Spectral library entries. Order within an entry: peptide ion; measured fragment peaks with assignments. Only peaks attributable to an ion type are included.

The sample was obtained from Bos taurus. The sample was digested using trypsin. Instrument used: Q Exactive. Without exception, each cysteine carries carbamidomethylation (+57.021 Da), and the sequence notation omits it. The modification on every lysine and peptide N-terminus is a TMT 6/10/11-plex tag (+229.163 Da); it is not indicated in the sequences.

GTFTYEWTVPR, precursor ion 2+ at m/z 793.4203
```
- 102.055,7 = E immonium
- 112.087,5 = R-NH3 immonium
- 120.081,20 = F immonium
- 136.076,39 = Y immonium
- 158.092,7 = y1-NH3
- 159.091,27 = W immonium
- 175.119,28 = y1
- 230.170,100 = intact tag
- 255.145,22 = y2-NH3
- 272.171,17 = y2
- 287.191,6 = b1
- 388.240,8 = b2
- 535.306,6 = b3
- 636.354,9 = b4
- 658.365,12 = y5
- 784.400,5 = parent-H2O^2
- 799.420,8 = b5
- 928.460,19 = b6
- 1114.529,6 = b7
- 1197.573,5 = b8-H2O
- 1198.582,6 = y9
```
Assignment confidence: very likely

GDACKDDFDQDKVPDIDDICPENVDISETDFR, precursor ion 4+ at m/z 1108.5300
```
- 230.170,100 = intact tag
- 322.187,62 = y2
- 341.147,33 = int. PEN
- 402.219,12 = b2
- 553.289,15 = b6^2
- 610.803,25 = b7^2
- 728.039,18 = b13^3
- 741.849,22 = b9^2
- 754.335,18 = y6
- 798.735,20 = b15^3
- 863.398,12 = b11^2
- 867.417,24 = y7
- 874.768,15 = b17^3
- 913.117,26 = b18^3
- 982.435,20 = y8
- 1004.164,15 = b20^3
- 1091.559,14 = b13^2
- 1195.567,12 = y10
- 1421.657,43 = y12
```
Assignment confidence: near certain

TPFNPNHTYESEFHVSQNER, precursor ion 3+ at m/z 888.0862
```
- 110.071,100 = H immonium
- 120.081,4 = F immonium
- 175.118,18 = y1
- 212.103,8 = int. NP
- 230.170,30 = intact tag
- 239.113,5 = int. HT
- 285.134,4 = int. FH
- 303.222,13 = a1
- 331.217,38 = b1
- 359.172,9 = int. PFN
- 401.176,4 = y3-NH3
- 418.203,6 = y3
- 435.214,4 = y7^2
- 519.272,14 = b7^2
- 560.788,11 = b8-H2O^2
- 561.286,11 = b8-NH3^2
- 569.796,15 = b8^2
- 575.338,13 = b3
- 633.293,32 = y5
- 651.325,4 = b9^2
- 661.383,5 = a4
- 689.381,39 = b4
- 715.847,7 = b10^2
- 732.364,19 = y6
- 814.881,5 = b12-H2O^2
- 815.381,7 = b12-H2O^2+i
- 823.887,7 = b12^2
- 869.420,21 = y7
- 872.475,5 = a6
- 882.080,10 = parent-H2O^3
- 882.415,21 = parent-NH3^3
- 897.413,4 = b13^2
- 900.477,30 = b6
- 1016.489,15 = y8
- 1037.525,4 = b7
- 1145.525,7 = y9
- 1232.562,18 = y10
- 1361.605,14 = y11
- 1524.670,20 = y12
- 1625.716,12 = y13
```
Assignment confidence: near certain